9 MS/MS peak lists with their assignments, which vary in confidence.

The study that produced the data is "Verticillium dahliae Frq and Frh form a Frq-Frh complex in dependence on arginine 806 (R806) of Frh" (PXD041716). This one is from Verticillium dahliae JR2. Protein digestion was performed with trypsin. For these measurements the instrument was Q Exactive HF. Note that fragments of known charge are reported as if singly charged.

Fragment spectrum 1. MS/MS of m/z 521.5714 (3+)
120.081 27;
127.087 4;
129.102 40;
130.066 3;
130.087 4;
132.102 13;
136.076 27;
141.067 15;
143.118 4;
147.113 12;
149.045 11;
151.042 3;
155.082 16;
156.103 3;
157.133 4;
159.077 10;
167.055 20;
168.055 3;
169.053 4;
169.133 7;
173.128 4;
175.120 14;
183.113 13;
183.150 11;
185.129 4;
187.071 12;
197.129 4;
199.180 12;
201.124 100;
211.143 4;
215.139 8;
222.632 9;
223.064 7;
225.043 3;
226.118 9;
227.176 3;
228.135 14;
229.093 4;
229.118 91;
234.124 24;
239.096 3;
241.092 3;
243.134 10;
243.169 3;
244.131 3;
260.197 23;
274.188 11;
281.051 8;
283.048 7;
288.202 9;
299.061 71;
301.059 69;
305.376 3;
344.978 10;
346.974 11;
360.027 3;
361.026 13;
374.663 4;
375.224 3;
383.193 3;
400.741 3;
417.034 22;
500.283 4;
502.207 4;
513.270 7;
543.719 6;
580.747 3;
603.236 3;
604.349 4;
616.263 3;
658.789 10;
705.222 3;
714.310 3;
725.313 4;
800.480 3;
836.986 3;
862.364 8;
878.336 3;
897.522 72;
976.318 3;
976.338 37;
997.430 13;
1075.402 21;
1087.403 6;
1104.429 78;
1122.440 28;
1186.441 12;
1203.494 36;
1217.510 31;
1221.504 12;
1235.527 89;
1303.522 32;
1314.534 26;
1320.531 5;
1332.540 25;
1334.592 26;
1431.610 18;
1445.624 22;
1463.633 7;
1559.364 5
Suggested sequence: VEVPGVENYYDKL with a calcium ion in place of two protons (+37.947 Da) (unlocalised)
P(correct): 90%
Next best: none found
Matched peaks:
m/z 132.102: y1
m/z 136.076: imm Y
m/z 201.124: a2
m/z 229.118: b2
m/z 243.169: y2-17
m/z 260.197: y2
m/z 375.224: y3
m/z 383.193: EVPG internal
m/z 658.789: y11-18^2
m/z 862.364: b8
m/z 1217.510: y10-18
m/z 1235.527: y10
m/z 1303.522: b11
m/z 1334.592: y11
m/z 1431.610: b12
m/z 1445.624: y12-18
m/z 1463.633: y12

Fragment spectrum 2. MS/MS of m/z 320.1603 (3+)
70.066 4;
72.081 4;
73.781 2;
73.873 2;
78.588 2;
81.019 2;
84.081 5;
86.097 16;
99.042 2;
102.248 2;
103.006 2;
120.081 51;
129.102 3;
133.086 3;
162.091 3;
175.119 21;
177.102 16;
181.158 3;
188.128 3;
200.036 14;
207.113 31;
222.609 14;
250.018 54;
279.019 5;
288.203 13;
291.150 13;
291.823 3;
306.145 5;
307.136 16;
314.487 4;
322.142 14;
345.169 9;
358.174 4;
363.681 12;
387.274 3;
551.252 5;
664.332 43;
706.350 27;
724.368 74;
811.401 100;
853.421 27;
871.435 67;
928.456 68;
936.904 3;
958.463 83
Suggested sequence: SFLEGVIR, carrying a calcium ion in place of two protons (+37.947 Da) at an undetermined site
P(correct): 90%
Next best: none found
Matched peaks:
m/z 72.081: imm V
m/z 86.097: imm L/I
m/z 120.081: imm F
m/z 175.119: y1
m/z 207.113: a2
m/z 288.203: y2
m/z 291.150: y7^3
m/z 306.145: y5^2
m/z 314.487: precursor-17^3
m/z 387.274: y3
m/z 706.350: y6-18
m/z 724.368: y6
m/z 853.421: y7-18
m/z 871.435: y7
m/z 958.463: precursor

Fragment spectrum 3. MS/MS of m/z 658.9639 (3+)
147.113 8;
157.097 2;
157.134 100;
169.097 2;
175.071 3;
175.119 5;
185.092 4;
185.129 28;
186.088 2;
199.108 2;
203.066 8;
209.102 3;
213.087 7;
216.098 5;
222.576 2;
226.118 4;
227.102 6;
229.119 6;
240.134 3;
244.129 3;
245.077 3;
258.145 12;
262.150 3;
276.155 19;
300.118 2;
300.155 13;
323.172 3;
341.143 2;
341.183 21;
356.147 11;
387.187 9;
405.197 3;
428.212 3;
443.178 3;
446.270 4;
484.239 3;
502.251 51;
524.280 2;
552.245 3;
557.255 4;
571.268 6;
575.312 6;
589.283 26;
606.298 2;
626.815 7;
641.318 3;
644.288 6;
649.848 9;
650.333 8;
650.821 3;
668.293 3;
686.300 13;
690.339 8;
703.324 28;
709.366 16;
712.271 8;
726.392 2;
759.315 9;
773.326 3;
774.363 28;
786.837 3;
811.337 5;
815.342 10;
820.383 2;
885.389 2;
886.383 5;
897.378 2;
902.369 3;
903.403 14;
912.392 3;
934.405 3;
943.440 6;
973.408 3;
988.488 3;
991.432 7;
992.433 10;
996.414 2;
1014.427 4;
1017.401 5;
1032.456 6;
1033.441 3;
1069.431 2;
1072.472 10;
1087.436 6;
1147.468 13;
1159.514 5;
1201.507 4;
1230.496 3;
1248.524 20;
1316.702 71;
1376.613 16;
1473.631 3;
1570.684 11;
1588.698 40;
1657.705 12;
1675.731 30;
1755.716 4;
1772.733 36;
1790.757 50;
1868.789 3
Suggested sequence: AIDSPDKTDEEANSPEEK
P(correct): 99%
Next best: none found
Intensity explained: 71%
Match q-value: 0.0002
Matched peaks:
m/z 147.113: y1
m/z 157.097: SP-28 internal
m/z 157.134: a2
m/z 175.071: DS-28 internal
m/z 185.092: SP internal
m/z 185.129: b2
m/z 186.088: AN internal
m/z 199.108: PE-28 internal
m/z 203.066: DS internal
m/z 213.087: PD internal
m/z 227.102: PE internal
m/z 229.119: ID internal
m/z 244.129: DK internal
m/z 245.077: DE internal
m/z 258.145: y2-18
m/z 276.155: y2
m/z 300.118: DSP internal
m/z 300.155: b3
m/z 341.183: PDK internal
m/z 356.147: PEE internal
m/z 387.187: b4
m/z 405.197: y3
m/z 428.212: SPDK internal
m/z 443.178: SPEE internal
m/z 484.239: b5
m/z 502.251: y4
m/z 557.255: PDKTD internal
m/z 571.268: y5-18
m/z 589.283: y5
m/z 686.300: y6-17
m/z 703.324: y6
m/z 774.363: y7
m/z 885.389: y8-18
m/z 886.383: y8-17
m/z 903.403: y8
m/z 943.440: b9
m/z 1014.427: y9-18
m/z 1032.456: y9
m/z 1072.472: b10
m/z 1147.468: y10
m/z 1248.524: y11
m/z 1376.613: y12
m/z 1473.631: b14
m/z 1570.684: b15
m/z 1588.698: y14
m/z 1657.705: y15-18
m/z 1675.731: y15
m/z 1772.733: y16-18
m/z 1790.757: y16

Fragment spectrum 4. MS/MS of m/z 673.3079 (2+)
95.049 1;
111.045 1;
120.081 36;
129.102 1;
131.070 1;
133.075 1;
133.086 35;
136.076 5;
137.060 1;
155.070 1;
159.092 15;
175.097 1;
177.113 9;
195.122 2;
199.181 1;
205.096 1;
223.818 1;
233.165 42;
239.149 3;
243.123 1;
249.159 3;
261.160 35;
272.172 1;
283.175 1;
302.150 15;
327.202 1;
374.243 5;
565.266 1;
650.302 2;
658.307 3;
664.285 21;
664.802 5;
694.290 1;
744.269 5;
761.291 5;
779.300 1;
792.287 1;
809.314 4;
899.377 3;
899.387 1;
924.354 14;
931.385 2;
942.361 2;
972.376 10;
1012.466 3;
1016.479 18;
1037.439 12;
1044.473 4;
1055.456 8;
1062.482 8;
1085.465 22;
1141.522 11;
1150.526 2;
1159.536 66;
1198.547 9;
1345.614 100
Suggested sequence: FLLYDGSPLPW with a calcium ion in place of two protons (+37.947 Da); the site is not settled
P(correct): 90%
Next best: none found
Matched peaks:
m/z 120.081: imm F
m/z 136.076: imm Y
m/z 159.092: imm W
m/z 205.096: y1
m/z 233.165: a2
m/z 261.160: b2
m/z 302.150: y2
m/z 374.243: b3
m/z 664.802: precursor-17^2
m/z 809.314: y7
m/z 931.385: b8
m/z 972.376: y8
m/z 1016.479: a9
m/z 1044.473: b9
m/z 1085.465: y9
m/z 1141.522: b10
m/z 1198.547: y10
m/z 1345.614: precursor

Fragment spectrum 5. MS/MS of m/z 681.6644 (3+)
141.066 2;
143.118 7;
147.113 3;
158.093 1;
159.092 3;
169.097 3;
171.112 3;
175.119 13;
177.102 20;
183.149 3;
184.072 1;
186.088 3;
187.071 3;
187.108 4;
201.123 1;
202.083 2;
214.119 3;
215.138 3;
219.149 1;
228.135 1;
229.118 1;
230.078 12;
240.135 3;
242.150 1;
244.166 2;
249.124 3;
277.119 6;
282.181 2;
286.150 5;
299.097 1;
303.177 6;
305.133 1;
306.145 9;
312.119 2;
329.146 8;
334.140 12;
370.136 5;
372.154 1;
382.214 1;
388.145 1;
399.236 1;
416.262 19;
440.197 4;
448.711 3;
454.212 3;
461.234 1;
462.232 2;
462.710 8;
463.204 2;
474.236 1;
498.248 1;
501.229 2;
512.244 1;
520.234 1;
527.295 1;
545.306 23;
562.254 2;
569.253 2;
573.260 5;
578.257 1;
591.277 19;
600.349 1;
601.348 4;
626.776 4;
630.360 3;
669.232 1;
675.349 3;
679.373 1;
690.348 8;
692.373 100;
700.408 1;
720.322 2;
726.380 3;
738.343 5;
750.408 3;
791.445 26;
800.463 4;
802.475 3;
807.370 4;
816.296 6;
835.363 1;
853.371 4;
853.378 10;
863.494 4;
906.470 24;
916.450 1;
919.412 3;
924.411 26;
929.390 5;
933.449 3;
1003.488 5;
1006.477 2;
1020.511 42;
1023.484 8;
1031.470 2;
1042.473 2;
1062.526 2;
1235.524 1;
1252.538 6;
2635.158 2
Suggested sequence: (cam)-FEKEFDAVNDVFELQR
P(correct): 45%
Next best: FEK(cam)EFDAVNDVFELQR - 15%; FE(cam)KEFDAVNDVFELQR - 10%
These differ only in where the modification sits.
Matched peaks, taking the likeliest candidate:
m/z 143.118: AV-28 internal
m/z 158.093: y1-17
m/z 171.112: AV internal
m/z 175.119: y1
m/z 177.102: a1
m/z 187.071: DA internal
m/z 202.083: ND-28 internal
m/z 214.119: VN internal
m/z 230.078: ND internal
m/z 242.150: LQ internal
m/z 249.124: EF-28 internal
m/z 277.119: EF internal
m/z 286.150: y2-17
m/z 303.177: y2
m/z 306.145: a2
m/z 329.146: VND internal
m/z 334.140: b2
m/z 399.236: y3-17
m/z 416.262: y3
m/z 462.232: b3
m/z 462.710: b7^2
m/z 512.244: b8^2
m/z 527.295: y4-18
m/z 545.306: y4
m/z 573.260: b4-18
m/z 591.277: b4
m/z 626.776: b10^2
m/z 675.349: y5-17
m/z 692.373: y5
m/z 738.343: b5
m/z 791.445: y6
m/z 835.363: b6-18
m/z 853.371: b6
m/z 906.470: y7
m/z 924.411: b7
m/z 1003.488: y8-17
m/z 1020.511: y8
m/z 1023.484: b8
m/z 1235.524: b10-17
m/z 1252.538: b10

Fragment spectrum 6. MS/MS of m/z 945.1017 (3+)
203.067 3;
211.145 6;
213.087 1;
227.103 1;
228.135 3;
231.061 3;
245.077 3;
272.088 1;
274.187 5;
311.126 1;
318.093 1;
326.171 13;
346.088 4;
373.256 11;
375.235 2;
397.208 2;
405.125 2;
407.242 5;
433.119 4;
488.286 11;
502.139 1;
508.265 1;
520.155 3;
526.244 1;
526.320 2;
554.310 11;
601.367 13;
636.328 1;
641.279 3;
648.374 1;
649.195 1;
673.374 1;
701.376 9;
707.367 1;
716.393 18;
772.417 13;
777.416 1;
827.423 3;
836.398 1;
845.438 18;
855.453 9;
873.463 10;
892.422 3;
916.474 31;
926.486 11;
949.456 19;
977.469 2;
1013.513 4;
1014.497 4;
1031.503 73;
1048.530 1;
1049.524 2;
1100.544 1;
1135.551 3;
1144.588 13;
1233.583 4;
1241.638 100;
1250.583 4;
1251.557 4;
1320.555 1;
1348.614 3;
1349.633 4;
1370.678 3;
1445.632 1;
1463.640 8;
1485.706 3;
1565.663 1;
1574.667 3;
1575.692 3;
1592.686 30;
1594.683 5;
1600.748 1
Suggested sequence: GVIHFFATASSDDDEPIDAEDIDVVR
P(correct): 90%
Next best: none found
Intensity explained: 86%
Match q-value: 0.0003
Matched peaks:
m/z 203.067: SD internal
m/z 211.145: PI internal
m/z 227.103: EP internal
m/z 231.061: DD internal
m/z 245.077: DE internal
m/z 274.187: y2
m/z 318.093: SDD internal
m/z 326.171: PID internal
m/z 346.088: DDD internal
m/z 373.256: y3
m/z 397.208: PIDA internal
m/z 405.125: SSDD internal
m/z 407.242: b4
m/z 433.119: SDDD internal
m/z 488.286: y4
m/z 554.310: b5
m/z 601.367: y5
m/z 641.279: PIDAED internal
m/z 701.376: b6
m/z 716.393: y6
m/z 772.417: b7
m/z 827.423: y7-18
m/z 845.438: y7
m/z 855.453: b8-18
m/z 873.463: b8
m/z 916.474: y8
m/z 926.486: b9-18
m/z 1013.513: b10-18
m/z 1031.503: y9
m/z 1100.544: b11-18
m/z 1144.588: y10
m/z 1233.583: b12
m/z 1241.638: y11
m/z 1348.614: b13
m/z 1370.678: y12
m/z 1445.632: b14-18
m/z 1463.640: b14
m/z 1485.706: y13
m/z 1574.667: b15-18
m/z 1592.686: b15
m/z 1600.748: y14

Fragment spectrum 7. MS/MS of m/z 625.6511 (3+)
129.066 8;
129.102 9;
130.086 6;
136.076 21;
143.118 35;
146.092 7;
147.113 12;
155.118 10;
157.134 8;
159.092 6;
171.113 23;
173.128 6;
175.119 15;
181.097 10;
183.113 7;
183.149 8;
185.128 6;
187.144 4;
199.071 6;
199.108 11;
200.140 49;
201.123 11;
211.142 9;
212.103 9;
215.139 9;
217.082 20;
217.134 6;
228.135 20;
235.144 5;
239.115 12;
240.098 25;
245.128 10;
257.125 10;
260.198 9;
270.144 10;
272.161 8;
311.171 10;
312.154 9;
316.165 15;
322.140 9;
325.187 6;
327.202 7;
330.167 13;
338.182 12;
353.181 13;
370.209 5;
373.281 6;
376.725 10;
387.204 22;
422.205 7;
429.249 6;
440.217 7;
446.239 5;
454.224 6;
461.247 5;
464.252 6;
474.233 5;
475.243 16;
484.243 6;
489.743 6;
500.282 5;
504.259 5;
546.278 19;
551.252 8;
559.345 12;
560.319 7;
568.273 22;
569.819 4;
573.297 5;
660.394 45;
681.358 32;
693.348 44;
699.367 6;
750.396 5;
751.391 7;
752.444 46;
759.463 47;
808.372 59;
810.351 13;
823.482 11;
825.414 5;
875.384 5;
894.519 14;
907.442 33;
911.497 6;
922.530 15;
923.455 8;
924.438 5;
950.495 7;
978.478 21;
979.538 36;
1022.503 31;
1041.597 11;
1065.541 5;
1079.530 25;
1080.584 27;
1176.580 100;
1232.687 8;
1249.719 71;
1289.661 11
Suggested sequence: QQLSELPTAVDFAHYR
P(correct): 99%
Next best: none found
Intensity explained: 38%
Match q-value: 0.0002
Matched peaks:
m/z 136.076: imm Y
m/z 175.119: y1
m/z 239.115: b2-18
m/z 240.098: b2-17
m/z 257.125: b2
m/z 270.144: PTA internal
m/z 272.161: TAV internal
m/z 312.154: LSE-18 internal
m/z 330.167: LSE internal
m/z 338.182: y2
m/z 353.181: b3-17
m/z 370.209: b3
m/z 440.217: b4-17
m/z 454.224: y7^2
m/z 475.243: y3
m/z 484.243: PTAVD internal
m/z 489.743: y8^2
m/z 546.278: y4
m/z 568.273: b5-18
m/z 681.358: b6-18
m/z 693.348: y5
m/z 699.367: b6
m/z 808.372: y6
m/z 907.442: y7
m/z 950.495: b9-18
m/z 978.478: y8
m/z 1079.530: y9
m/z 1176.580: y10
m/z 1289.661: y11

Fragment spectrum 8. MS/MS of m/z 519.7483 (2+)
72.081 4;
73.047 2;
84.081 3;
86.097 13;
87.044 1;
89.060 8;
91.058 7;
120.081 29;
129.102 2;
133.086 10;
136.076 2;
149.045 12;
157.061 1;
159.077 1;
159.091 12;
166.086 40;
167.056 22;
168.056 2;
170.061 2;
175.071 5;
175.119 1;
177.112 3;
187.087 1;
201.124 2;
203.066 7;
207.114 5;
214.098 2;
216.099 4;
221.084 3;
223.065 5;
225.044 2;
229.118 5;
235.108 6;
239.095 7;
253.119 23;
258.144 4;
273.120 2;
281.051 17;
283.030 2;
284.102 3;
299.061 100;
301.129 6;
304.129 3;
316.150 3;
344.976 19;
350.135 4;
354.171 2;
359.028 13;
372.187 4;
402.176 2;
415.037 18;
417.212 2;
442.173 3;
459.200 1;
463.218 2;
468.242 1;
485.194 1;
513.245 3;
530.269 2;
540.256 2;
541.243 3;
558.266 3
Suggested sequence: WNTGVLDSF
P(correct): 99%
Next best: none found
Intensity explained: 35%
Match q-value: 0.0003
Matched peaks:
m/z 72.081: imm V
m/z 86.097: imm L/I
m/z 120.081: imm F
m/z 159.091: imm W
m/z 166.086: y1
m/z 235.108: y2-18
m/z 253.119: y2
m/z 258.144: TGV internal
m/z 273.120: NTG internal
m/z 284.102: b2-17
m/z 301.129: b2
m/z 316.150: LDS internal
m/z 350.135: y3-18
m/z 372.187: NTGV internal
m/z 402.176: b3
m/z 442.173: b4-17
m/z 459.200: b4
m/z 463.218: y4-18
m/z 530.269: a5
m/z 540.256: b5-18
m/z 541.243: b5-17
m/z 558.266: b5

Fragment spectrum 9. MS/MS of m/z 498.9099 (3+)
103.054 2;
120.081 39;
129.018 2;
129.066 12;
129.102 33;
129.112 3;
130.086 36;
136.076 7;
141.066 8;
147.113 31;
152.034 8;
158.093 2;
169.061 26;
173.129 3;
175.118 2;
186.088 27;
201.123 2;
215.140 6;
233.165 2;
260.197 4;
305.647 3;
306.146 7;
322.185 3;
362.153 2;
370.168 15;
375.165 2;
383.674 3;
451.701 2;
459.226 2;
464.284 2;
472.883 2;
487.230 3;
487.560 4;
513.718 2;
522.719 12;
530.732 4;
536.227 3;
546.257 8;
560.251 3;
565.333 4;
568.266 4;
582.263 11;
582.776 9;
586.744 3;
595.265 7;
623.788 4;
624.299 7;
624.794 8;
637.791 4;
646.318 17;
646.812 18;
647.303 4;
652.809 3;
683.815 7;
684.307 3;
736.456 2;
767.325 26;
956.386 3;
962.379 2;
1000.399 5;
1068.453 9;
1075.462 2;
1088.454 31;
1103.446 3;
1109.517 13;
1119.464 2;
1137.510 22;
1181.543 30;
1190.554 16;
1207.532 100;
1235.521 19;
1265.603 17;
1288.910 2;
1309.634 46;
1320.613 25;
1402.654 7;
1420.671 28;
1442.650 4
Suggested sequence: GQTVTIEYTGFLK plus a calcium ion in place of two protons (+37.947 Da), site not determined
P(correct): 90%
Next best: none found
Matched peaks:
m/z 120.081: imm F
m/z 129.102: y1-18
m/z 130.086: y1-17
m/z 136.076: imm Y
m/z 147.113: y1
m/z 158.093: a2
m/z 169.061: b2-17
m/z 173.129: TV-28 internal
m/z 186.088: b2
m/z 201.123: TV internal
m/z 215.140: TI internal
m/z 260.197: y2
m/z 306.146: TGF internal
m/z 464.284: y4
m/z 546.257: y9-18^2
m/z 565.333: y5
m/z 646.318: y11-18^2
m/z 646.812: y11-17^2
m/z 767.325: b7
m/z 1088.454: b10
m/z 1109.517: y9
m/z 1207.532: a11
m/z 1235.521: b11
m/z 1309.634: y11
m/z 1420.671: y12-17